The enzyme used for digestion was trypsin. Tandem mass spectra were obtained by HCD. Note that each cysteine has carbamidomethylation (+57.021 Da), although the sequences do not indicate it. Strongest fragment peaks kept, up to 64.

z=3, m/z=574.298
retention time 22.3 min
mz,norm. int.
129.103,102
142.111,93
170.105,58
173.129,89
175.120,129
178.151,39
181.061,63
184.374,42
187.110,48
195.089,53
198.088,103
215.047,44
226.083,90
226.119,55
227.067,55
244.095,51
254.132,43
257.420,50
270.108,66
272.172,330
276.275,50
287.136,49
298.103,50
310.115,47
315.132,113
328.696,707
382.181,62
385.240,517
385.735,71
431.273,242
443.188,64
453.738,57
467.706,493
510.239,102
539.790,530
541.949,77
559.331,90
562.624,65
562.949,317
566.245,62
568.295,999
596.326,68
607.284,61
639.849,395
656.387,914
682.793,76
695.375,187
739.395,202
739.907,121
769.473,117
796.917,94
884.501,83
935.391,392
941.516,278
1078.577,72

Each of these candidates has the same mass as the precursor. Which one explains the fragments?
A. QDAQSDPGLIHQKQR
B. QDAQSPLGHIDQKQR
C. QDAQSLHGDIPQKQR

Answer: C
Matched ions (b and y): 10 for A, 10 for B and 18 for C.

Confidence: 99%
Ions assigned: y1 = 175.120; int. HG = 195.089; b2-H2O = 226.083; int. PQ = 226.119; b2-NH3 = 227.067; b2 = 244.095; a3 = 287.136; b3-NH3 = 298.103; int. HGD = 310.115; b3 = 315.132; y5 2+ = 328.696; y6 2+ = 385.240; y3 = 431.273; b4 = 443.188; b9-H2O 2+ = 467.706; y9 2+ = 539.790; y4 = 559.331; p-H2O 3+ = 568.295; y10 2+ = 596.326; y11 2+ = 639.849; y5 = 656.387; y12-NH3 2+ = 695.375; y13 2+ = 739.395; y6 = 769.473; y14 2+ = 796.917; y7 = 884.501; b9-NH3 = 935.391; y8 = 941.516; y9 = 1078.577